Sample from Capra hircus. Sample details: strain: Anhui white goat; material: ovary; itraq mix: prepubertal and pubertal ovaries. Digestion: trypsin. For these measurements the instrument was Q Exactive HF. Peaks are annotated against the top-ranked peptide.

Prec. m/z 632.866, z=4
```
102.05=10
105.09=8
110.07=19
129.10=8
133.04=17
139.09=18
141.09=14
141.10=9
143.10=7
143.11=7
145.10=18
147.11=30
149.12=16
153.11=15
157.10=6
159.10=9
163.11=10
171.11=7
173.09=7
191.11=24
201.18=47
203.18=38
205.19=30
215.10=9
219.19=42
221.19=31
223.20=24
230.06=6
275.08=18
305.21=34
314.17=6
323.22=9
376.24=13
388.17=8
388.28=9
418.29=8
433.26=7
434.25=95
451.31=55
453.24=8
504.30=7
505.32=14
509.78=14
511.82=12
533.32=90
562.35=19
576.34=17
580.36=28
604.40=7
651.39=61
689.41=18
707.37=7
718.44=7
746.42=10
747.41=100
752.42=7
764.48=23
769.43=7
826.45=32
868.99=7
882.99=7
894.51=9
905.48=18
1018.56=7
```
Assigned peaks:
ion	m/z
y1+ +K[+304.2054]	451.31
y2+ +E	580.36
y3+ +A	651.39
y4+ +L	764.48
b1+ +[+304.2054]-E	434.25
b2+ +V	533.32
b4+ +VD	747.41
b7++ +PTK[+304.2054]	689.41
b8++ +C[+57.0215]	769.43
b9++ +N	826.45
b10++ +L	882.99
y2-H2O+	562.35
a2+	505.32
a3+	604.40
int(VD)	215.10
int(C[+57.0215]N)	275.08
int(K[+304.2054]C[+57.0215]N)	707.37
int(PTK[+304.2054]C[+57.0215]N)	905.48
int(PTK[+304.2054]C[+57.0215]NL)	1018.56
immonium E	102.05
immonium C(cam)	133.04
tag ion	305.21
Top hit: [+304.2054]-EVVDPTK[+304.2054]C[+57.0215]NLLAEK[+304.2054]
Confidence: 99%
Other contenders: none in contention
Modifications: an iTRAQ 8-plex tag on the N-terminus, an iTRAQ 8-plex tag on K7, carbamidomethylation on C8 and an iTRAQ 8-plex tag on K14; Formula: C90[13C]21H190N27[15N]3O33S; Monoisotopic mass: 2527.4448 Da; Explained intensity: 53%; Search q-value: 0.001; Measured neutral mass: 2527.435 Da